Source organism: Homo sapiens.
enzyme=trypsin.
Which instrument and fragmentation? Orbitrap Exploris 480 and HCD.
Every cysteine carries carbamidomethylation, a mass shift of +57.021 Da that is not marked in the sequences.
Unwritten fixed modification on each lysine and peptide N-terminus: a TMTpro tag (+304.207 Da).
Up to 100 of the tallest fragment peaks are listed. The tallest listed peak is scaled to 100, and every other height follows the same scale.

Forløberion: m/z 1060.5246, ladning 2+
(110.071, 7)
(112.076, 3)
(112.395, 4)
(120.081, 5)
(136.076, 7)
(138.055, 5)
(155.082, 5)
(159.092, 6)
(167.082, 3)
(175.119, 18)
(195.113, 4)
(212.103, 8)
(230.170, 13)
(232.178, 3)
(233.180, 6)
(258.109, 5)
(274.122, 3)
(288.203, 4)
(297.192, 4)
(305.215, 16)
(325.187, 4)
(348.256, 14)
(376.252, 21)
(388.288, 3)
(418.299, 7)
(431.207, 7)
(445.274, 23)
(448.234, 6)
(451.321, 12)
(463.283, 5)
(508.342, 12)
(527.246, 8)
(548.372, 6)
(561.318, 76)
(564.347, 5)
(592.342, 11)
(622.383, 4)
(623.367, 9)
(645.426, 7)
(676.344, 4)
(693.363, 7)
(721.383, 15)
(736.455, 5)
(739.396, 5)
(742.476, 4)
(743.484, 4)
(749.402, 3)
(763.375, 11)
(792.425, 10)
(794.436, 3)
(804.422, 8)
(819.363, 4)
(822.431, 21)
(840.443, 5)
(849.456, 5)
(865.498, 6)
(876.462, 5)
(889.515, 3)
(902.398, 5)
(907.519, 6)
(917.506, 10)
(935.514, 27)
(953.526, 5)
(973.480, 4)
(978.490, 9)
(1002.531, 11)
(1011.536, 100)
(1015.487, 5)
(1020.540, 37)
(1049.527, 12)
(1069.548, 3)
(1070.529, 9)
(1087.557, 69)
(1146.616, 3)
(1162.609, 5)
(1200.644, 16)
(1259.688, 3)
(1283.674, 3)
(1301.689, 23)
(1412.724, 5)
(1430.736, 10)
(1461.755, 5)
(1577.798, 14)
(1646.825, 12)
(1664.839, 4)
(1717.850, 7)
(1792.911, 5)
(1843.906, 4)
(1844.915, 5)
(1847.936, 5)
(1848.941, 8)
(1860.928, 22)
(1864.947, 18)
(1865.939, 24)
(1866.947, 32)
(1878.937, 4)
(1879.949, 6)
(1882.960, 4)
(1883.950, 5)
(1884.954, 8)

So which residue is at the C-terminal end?
That is arginine (R).

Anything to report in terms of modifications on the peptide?
Yes. The peptide carries the following: phosphorylation on S2.

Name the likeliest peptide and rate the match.
AS(+79.97)FETLPNISDLCLR
Confidence: very high, 99%

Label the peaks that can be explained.
175.119: y1; 288.203: y2; 448.234: y3; 561.318: y4; 676.344: y5; 763.375: y6; 876.462: y7; 1087.557: y9; 1200.644: y10; 1301.689: y11; 1430.736: y12; 1577.798: y13; 376.252: b1; 819.363: b4; 431.207: y3-NH3; 973.480: y8-NH3; 1069.548: y9-H2O; 1070.529: y9-NH3; 1283.674: y11-H2O; 1412.724: y12-H2O; 1646.825: y14-H3PO4; 445.274: b2-H3PO4; 592.342: b3-H3PO4; 721.383: b4-H3PO4; 822.431: b5-H3PO4; 902.398: b5-H2O; 935.514: b6-H3PO4; 1015.487: b6-H2O; 1146.616: b8-H3PO4; 1259.688: b9-H3PO4; 1461.755: b11-H3PO4; 348.256: a1; 1011.536: precursor-H3PO4++; 212.103: internal-PN; 274.122: internal-LC; 325.187: internal-LPN; 527.246: internal-PNISD; 120.081: F immonium; 305.215: tag ion

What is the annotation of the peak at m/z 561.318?
m/z 561.318 is assigned as y4, that is, the last 4 residues (LCLR), charge 1+.

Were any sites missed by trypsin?
No.